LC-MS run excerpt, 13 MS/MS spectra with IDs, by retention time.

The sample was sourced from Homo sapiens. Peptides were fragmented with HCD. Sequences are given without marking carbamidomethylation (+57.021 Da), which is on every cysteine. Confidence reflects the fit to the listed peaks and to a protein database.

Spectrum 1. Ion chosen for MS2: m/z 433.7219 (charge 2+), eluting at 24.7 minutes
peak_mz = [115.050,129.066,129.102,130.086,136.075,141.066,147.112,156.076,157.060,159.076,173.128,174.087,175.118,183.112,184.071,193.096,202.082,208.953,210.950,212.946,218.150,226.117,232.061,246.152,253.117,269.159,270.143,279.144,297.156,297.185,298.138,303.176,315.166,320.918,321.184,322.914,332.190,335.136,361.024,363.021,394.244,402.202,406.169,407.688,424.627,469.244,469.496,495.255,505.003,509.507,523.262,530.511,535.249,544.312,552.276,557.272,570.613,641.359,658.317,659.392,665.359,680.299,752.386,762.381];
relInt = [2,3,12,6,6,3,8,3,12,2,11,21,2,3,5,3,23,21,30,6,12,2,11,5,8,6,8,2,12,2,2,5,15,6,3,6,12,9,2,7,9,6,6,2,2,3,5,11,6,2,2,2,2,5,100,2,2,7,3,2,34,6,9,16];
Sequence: NSIGYNAK (prob. 0.99)
Annotated peaks: 129.102 is y1-H2O; 130.086 is y1-NH3; 136.075 is imm(Y); 147.112 is y1; 174.087 is a2; 184.071 is b2-H2O; 202.082 is b2; 218.150 is y2; 297.156 is b3-H2O; 298.138 is b3-NH3; 315.166 is b3; 332.190 is y3; 335.136 is internal GYN; 406.169 is internal GYNA; 495.255 is y4; 535.249 is b5; 552.276 is y5; 665.359 is y6; 752.386 is y7

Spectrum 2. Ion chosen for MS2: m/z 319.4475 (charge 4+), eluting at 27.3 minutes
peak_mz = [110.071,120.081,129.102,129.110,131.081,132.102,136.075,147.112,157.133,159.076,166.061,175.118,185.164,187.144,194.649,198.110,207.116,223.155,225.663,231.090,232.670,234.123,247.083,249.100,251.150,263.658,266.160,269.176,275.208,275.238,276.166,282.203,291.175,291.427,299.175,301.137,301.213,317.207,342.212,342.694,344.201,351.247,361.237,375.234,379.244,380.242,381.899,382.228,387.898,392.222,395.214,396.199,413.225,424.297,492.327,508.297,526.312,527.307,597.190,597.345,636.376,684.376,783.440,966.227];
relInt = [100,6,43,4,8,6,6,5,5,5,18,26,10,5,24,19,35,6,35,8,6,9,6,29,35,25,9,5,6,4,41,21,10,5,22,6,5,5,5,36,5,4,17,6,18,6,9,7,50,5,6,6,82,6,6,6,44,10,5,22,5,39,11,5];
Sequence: LHKLVSALHTR (prob. 0.99)
Annotated peaks: 110.071 is imm(H); 131.081 is internal SA-CO; 159.076 is internal SA; 175.118 is y1; 198.110 is y3-H2O++; 207.116 is y3++; 223.155 is a2; 251.150 is b2; 263.658 is y4++; 266.160 is internal HK; 276.166 is y2; 291.175 is y10++++; 291.427 is y10++++ isotope; 299.175 is y5++; 342.212 is y9+++; 342.694 is y6++; 351.247 is a3; 361.237 is b3-H2O; 375.234 is b7++; 379.244 is b3; 387.898 is y10+++; 392.222 is y7++; 395.214 is y3-H2O; 396.199 is y3-NH3; 413.225 is y3; 492.327 is b4; 508.297 is y4-H2O; 526.312 is y4; 597.345 is y5; 684.376 is y6; 783.440 is y7

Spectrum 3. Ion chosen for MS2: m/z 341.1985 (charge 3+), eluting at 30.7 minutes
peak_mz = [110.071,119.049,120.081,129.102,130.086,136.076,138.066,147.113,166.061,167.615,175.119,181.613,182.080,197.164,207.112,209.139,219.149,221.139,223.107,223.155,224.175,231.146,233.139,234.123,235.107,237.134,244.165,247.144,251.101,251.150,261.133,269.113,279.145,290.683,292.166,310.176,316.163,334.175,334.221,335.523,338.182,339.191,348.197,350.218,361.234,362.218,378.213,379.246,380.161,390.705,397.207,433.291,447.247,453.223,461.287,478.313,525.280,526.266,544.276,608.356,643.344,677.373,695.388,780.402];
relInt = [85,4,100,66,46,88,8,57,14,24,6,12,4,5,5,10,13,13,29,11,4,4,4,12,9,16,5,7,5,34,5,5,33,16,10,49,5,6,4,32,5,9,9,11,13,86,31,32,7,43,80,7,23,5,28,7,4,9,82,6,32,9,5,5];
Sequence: KIHVFSYK (prob. 0.99)
Annotated peaks: 110.071 is imm(H); 120.081 is imm(F); 129.102 is y1-H2O; 130.086 is y1-NH3; 136.076 is imm(Y); 147.113 is y1; 181.613 is b3-NH3++; 207.112 is internal FS-CO; 209.139 is internal HV-CO; 219.149 is internal VF-CO; 223.107 is internal SY-CO; 223.155 is internal IH-CO; 224.175 is b2-H2O; 231.146 is b4-NH3++; 235.107 is internal FS; 237.134 is internal HV; 247.144 is internal VF; 251.101 is internal SY; 251.150 is internal IH; 292.166 is y2-H2O; 310.176 is y2; 316.163 is internal VFS-H2O; 334.175 is internal VFS; 335.523 is precursor-NH3+++; 348.197 is b6-NH3++; 350.218 is internal IHV; 361.234 is b3-H2O; 362.218 is b3-NH3; 379.246 is b3; 390.705 is y6++; 397.207 is y3; 447.247 is y7++; 461.287 is b4-NH3; 478.313 is b4; 526.266 is y4-H2O; 544.276 is y4; 608.356 is b5-NH3; 643.344 is y5; 695.388 is b6-NH3; 780.402 is y6

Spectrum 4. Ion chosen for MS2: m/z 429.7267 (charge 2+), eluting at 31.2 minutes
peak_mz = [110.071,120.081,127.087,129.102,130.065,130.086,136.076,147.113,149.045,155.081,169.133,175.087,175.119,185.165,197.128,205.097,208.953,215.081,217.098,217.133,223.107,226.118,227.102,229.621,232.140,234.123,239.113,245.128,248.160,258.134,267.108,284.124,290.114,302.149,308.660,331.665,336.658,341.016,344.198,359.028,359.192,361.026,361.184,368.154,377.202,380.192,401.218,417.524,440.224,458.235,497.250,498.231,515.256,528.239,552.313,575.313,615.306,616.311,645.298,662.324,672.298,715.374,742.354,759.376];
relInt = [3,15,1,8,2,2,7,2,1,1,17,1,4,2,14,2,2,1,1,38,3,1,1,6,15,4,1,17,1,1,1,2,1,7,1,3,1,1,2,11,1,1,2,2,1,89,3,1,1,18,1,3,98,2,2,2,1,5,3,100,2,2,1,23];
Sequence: VPFGPEGR (prob. 0.99)
Annotated peaks: 120.081 is imm(F); 127.087 is internal GP-CO; 155.081 is internal GP; 169.133 is a2; 175.119 is y1; 197.128 is b2; 205.097 is internal FG; 217.133 is internal PF-CO; 227.102 is internal PE; 229.621 is y4++; 232.140 is y2; 245.128 is internal PF; 258.134 is y5++; 284.124 is internal GPE; 302.149 is internal PFG; 331.665 is y6++; 344.198 is b3; 361.184 is y3; 380.192 is y7++; 401.218 is b4; 440.224 is y4-H2O; 458.235 is y4; 497.250 is y5-H2O; 498.231 is y5-NH3; 515.256 is y5; 645.298 is y6-NH3; 662.324 is y6; 742.354 is y7-NH3; 759.376 is y7

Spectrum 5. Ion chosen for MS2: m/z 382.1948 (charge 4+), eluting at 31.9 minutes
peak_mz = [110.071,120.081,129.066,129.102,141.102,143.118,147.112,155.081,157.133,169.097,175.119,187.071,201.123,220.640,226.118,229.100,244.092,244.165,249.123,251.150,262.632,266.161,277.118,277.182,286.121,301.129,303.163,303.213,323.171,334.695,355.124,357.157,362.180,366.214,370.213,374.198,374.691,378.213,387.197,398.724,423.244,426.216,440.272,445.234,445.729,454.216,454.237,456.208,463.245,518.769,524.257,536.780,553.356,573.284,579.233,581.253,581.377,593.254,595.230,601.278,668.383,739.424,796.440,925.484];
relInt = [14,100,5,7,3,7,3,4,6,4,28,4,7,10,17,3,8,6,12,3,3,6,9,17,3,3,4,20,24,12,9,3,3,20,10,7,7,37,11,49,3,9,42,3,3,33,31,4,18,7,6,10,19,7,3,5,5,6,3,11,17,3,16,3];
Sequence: PAGPMFEGADIHKR (prob. 0.99)
Annotated peaks: 110.071 is imm(H); 120.081 is imm(F); 129.066 is internal AG; 141.102 is a2; 155.081 is internal GP; 169.097 is b2; 175.119 is y1; 187.071 is internal EG; 220.640 is y3++; 226.118 is b3; 229.100 is internal PM; 244.092 is internal GAD; 249.123 is internal FE-CO; 251.150 is internal IH; 266.161 is internal HK; 277.118 is internal FE; 277.182 is y4++; 286.121 is internal GPM; 303.213 is y2; 323.171 is b4; 334.695 is y5++; 357.157 is internal AGPM; 370.213 is y6++; 398.724 is y7++; 423.244 is y3-NH3; 440.272 is y3; 454.237 is y8-H2O++; 463.245 is y8++; 536.780 is y9++; 553.356 is y4; 573.284 is a6; 601.278 is b6; 668.383 is y5; 739.424 is y6; 796.440 is y7; 925.484 is y8

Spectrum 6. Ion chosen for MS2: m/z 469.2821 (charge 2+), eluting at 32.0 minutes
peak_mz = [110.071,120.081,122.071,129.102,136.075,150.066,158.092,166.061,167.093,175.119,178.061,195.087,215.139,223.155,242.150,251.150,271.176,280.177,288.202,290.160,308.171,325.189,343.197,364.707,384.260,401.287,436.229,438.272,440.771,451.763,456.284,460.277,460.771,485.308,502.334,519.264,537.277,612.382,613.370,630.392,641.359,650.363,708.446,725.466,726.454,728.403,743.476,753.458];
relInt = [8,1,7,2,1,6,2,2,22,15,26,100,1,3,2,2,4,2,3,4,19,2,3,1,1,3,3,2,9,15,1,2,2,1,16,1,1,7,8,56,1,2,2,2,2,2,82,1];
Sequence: GHIQTLLR (prob. 0.99)
Annotated peaks: 110.071 is imm(H); 158.092 is y1-NH3; 167.093 is a2; 175.119 is y1; 195.087 is b2; 215.139 is internal TL; 223.155 is internal HI-CO; 242.150 is internal IQ; 251.150 is internal HI; 271.176 is y2-NH3; 280.177 is a3; 288.202 is y2; 290.160 is b3-H2O; 308.171 is b3; 325.189 is internal IQT-H2O; 343.197 is internal IQT; 384.260 is y3-NH3; 401.287 is y3; 436.229 is b4; 440.771 is y7++; 456.284 is internal IQTL; 460.277 is precursor-H2O++; 460.771 is precursor-NH3++; 485.308 is y4-NH3; 502.334 is y4; 519.264 is b5-H2O; 537.277 is b5; 612.382 is y5-H2O; 613.370 is y5-NH3; 630.392 is y5; 650.363 is b6; 725.466 is y6-H2O; 726.454 is y6-NH3; 743.476 is y6

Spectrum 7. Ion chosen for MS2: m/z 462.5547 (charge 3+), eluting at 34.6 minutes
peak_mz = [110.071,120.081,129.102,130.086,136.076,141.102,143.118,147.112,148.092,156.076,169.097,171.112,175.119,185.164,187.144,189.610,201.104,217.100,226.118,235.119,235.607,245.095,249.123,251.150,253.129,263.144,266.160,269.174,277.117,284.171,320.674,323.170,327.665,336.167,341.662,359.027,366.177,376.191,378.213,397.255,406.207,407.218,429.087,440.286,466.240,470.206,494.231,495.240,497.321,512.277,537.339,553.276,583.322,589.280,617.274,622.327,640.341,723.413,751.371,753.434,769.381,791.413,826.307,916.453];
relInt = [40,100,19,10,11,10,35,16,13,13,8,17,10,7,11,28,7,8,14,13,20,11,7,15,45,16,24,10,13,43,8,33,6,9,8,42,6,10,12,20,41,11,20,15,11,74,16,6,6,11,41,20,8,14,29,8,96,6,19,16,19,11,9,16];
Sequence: PAGPM[Oxidation]FEGADIHK (prob. 0.99)
Annotated peaks: 110.071 is imm(H); 120.081 is imm(F); 129.102 is y1-H2O; 130.086 is y1-NH3; 141.102 is a2; 147.112 is y1; 169.097 is b2; 217.100 is internal PM[Oxidation]-CO; 226.118 is b3; 245.095 is internal PM[Oxidation]; 249.123 is internal FE-CO; 251.150 is internal IH; 266.160 is y2-H2O; 277.117 is internal FE; 284.171 is y2; 320.674 is y6++; 323.170 is b4; 366.177 is internal DIH; 376.191 is y7-H2O++; 397.255 is y3; 406.207 is b5-CH4SO; 470.206 is b5; 512.277 is y4; 553.276 is b6-CH4SO; 583.322 is y5; 589.280 is a6; 617.274 is b6; 622.327 is y6-H2O; 640.341 is y6; 751.371 is y7-H2O; 769.381 is y7; 916.453 is y8

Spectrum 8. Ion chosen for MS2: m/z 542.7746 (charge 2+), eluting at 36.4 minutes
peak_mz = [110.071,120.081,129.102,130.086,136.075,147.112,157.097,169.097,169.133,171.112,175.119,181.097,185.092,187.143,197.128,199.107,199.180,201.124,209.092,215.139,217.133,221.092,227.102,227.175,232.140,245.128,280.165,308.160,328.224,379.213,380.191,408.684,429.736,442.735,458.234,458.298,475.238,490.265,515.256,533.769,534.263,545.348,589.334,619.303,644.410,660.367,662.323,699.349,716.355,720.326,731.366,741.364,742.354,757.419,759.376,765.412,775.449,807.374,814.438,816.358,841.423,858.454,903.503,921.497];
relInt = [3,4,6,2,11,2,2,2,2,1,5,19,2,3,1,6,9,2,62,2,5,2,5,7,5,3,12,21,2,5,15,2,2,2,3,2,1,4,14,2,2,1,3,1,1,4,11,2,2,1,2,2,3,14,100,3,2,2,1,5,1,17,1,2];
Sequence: [Acetyl]-SPVPFGPEGR (prob. 0.99)
Annotated peaks: 120.081 is imm(F); 169.133 is internal PV-CO; 175.119 is y1; 197.128 is internal PV; 199.107 is a2; 209.092 is b2-H2O; 217.133 is internal PF-CO; 227.102 is b2; 232.140 is y2; 245.128 is internal PF; 308.160 is b3-H2O; 380.191 is y7++; 458.234 is y4; 515.256 is y5; 533.769 is precursor-H2O++; 534.263 is precursor-NH3++; 662.323 is y6; 741.364 is y7-H2O; 742.354 is y7-NH3; 759.376 is y7; 841.423 is y8-NH3

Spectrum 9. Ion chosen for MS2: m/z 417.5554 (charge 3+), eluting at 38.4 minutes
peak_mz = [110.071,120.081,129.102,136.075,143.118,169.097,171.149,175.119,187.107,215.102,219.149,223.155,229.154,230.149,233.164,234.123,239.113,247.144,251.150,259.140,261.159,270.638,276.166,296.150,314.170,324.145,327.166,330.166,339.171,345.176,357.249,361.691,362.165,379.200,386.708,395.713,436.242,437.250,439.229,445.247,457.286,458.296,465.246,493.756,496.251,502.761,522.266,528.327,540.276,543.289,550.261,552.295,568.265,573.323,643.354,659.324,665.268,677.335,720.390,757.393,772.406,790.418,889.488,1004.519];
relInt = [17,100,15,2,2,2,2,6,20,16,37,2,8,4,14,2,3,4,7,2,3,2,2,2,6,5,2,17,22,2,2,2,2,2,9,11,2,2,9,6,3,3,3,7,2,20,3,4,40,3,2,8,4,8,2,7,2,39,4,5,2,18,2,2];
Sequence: FVDVLHTYTR (prob. 0.99)
Annotated peaks: 110.071 is imm(H); 120.081 is imm(F); 136.075 is imm(Y); 175.119 is y1; 187.107 is internal VD-CO; 215.102 is internal VD; 219.149 is a2; 223.155 is internal LH-CO; 239.113 is internal HT; 247.144 is b2; 251.150 is internal LH; 259.140 is y2-NH3; 270.638 is y4++; 276.166 is y2; 314.170 is internal VDV; 330.166 is y5-H2O++; 339.171 is y5++; 386.708 is y6-H2O++; 395.713 is y6++; 436.242 is y7-H2O++; 439.229 is y3; 445.247 is y7++; 465.246 is internal DVLH; 493.756 is y8-H2O++; 502.761 is y8++; 522.266 is y4-H2O; 540.276 is y4; 543.289 is y9-H2O++; 552.295 is y9++; 659.324 is y5-H2O; 677.335 is y5; 772.406 is y6-H2O; 790.418 is y6; 889.488 is y7; 1004.519 is y8

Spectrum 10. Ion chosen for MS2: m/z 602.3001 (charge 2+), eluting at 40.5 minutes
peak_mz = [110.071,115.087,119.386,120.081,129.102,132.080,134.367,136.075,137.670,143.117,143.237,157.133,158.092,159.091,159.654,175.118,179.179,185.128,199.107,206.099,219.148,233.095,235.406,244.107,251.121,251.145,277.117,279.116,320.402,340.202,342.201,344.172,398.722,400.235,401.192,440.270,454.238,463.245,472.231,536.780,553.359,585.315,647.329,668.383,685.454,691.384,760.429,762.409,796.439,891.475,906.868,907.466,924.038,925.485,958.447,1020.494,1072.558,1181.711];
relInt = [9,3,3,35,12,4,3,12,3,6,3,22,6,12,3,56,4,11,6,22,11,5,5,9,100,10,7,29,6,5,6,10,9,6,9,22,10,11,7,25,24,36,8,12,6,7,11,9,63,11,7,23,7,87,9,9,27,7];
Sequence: MFEGADIHKR (prob. 0.99)
Annotated peaks: 110.071 is imm(H); 120.081 is imm(F); 158.092 is y1-NH3; 175.118 is y1; 251.121 is a2; 277.117 is internal FE; 279.116 is b2; 398.722 is y7++; 440.270 is y3; 454.238 is y8-H2O++; 463.245 is y8++; 536.780 is y9++; 553.359 is y4; 668.383 is y5; 796.439 is y7; 907.466 is y8-H2O; 925.485 is y8; 1072.558 is y9

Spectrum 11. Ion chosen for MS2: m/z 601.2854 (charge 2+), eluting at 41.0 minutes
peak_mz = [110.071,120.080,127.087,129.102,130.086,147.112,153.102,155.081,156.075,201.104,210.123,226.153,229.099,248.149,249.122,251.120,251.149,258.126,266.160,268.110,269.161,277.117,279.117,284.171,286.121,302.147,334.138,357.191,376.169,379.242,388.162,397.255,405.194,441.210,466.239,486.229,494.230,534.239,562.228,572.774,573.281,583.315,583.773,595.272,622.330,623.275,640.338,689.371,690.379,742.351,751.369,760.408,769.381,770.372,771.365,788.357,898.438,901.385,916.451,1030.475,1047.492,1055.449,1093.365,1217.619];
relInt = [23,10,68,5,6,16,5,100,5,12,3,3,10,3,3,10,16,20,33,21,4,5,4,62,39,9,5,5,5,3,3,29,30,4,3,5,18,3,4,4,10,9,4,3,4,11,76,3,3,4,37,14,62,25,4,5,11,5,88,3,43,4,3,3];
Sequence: GPMFEGADIHK (prob. 0.99)
Annotated peaks: 110.071 is imm(H); 120.080 is imm(F); 127.087 is a2; 129.102 is y1-H2O; 130.086 is y1-NH3; 147.112 is y1; 155.081 is b2; 201.104 is internal PM-CO; 229.099 is internal PM; 249.122 is internal FE-CO; 251.120 is internal MF-CO; 251.149 is internal IH; 258.126 is a3; 266.160 is y2-H2O; 268.110 is b3-H2O; 277.117 is internal FE; 279.117 is internal MF; 284.171 is y2; 286.121 is b3; 334.138 is internal FEG; 376.169 is internal PMF; 379.242 is y3-H2O; 397.255 is y3; 534.239 is a5; 562.228 is b5; 572.774 is y10++; 583.315 is y5; 622.330 is y6-H2O; 640.338 is y6; 751.369 is y7-H2O; 769.381 is y7; 898.438 is y8-H2O; 916.451 is y8; 1047.492 is y9; 1055.449 is b10

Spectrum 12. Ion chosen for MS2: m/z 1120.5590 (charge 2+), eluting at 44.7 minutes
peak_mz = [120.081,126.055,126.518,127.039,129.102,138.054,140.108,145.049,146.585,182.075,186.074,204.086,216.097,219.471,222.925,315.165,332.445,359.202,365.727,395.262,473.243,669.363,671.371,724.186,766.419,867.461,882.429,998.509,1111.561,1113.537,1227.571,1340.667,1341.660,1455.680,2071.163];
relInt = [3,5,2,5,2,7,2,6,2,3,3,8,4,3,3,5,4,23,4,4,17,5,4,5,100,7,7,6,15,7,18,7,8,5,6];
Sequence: QSVVNSGNLLNDMTPPVNPSR with an M+1 precursor (prob. 0.90)
Annotated peaks: 216.097 is b2; 315.165 is b3; 359.202 is y3; 473.243 is y4; 669.363 is y6; 766.419 is y7; 867.461 is y8; 882.429 is b9-NH3; 998.509 is y9; 1111.561 is precursor-NH3++; 1113.537 is y10; 1227.571 is y11; 1340.667 is y12; 1341.660 is y12 isotope; 1455.680 is b14-H2O

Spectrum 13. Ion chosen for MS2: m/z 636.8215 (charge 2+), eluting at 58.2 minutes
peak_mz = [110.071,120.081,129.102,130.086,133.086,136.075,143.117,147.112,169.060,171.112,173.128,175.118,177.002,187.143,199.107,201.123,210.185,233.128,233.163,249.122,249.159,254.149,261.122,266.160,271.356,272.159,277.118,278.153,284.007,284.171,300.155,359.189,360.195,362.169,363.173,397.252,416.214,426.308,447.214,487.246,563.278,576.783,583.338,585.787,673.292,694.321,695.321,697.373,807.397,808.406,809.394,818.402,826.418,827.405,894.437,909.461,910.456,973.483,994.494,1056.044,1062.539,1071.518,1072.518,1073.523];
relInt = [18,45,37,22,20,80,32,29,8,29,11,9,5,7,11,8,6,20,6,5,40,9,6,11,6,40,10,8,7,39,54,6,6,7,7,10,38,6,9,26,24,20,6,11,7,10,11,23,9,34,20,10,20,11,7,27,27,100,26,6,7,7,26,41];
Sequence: [Acetyl]-SGIFENWLHK (prob. 0.99)
Annotated peaks: 110.071 is imm(H); 120.081 is imm(F); 129.102 is y1-H2O; 130.086 is y1-NH3; 143.117 is internal GI-CO; 147.112 is y1; 169.060 is b2-H2O; 171.112 is internal GI; 249.122 is internal FE-CO; 266.160 is y2-H2O; 272.159 is a3; 277.118 is internal FE; 284.171 is y2; 300.155 is b3; 397.252 is y3; 487.246 is y7++; 583.338 is y4; 697.373 is y5; 808.406 is y6-H2O; 809.394 is y6-NH3; 826.418 is y6; 973.483 is y7